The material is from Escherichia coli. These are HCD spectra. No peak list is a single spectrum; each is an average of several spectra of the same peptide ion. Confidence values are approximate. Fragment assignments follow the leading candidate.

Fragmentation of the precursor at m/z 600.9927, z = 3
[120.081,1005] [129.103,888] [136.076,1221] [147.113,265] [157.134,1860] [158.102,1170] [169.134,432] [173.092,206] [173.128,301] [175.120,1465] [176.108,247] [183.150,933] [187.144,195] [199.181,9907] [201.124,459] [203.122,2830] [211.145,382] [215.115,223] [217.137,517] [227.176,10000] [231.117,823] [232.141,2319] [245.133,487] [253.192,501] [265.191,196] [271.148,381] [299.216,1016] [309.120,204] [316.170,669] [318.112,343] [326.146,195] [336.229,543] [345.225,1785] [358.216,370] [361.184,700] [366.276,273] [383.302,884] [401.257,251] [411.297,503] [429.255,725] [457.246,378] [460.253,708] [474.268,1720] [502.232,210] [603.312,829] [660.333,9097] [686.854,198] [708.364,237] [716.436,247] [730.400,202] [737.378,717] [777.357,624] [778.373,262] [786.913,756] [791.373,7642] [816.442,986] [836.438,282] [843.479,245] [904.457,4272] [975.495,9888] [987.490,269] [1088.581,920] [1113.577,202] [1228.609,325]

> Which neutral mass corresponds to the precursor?
The value is 1799.956 Da, the product of (m/z − 1.00728) and 3.

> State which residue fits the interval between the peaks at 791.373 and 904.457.
Subtraction gives 113.084, which matches the residue mass of leucine or isoleucine (L/I) (113.084).

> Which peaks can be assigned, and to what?
y(1) +R = 175.12, y(2) +G = 232.14, y(3) +E = 361.18, y(4) +L = 474.27, y(5) +E = 603.31, y(6) +G = 660.33, y(7) +M = 791.37, y(8) +L = 904.46, y(9) +A = 975.50, y(10) +L = 1088.58, y(2)-NH3 = 215.12, y(4)-NH3 = 457.25, LL-CO internal = 199.18, LM-CO internal = 217.14, LL internal = 227.18, LM internal = 245.13, ALM internal = 316.17, MGE internal = 318.11, LLAL internal = 411.30, LALM internal = 429.26

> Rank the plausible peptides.
LNDTRLLALMGELEGR (98%)

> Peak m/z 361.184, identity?
Ion y(3) is the peak at m/z 361.184: the last 3 residues (EGR), charge 1+.

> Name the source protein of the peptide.
Homoserine kinase (thrB, P00547), residues 118 to 133.

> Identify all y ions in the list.
y1, y2, y3, y4, y5, y6, y7, y8, y9 and y10.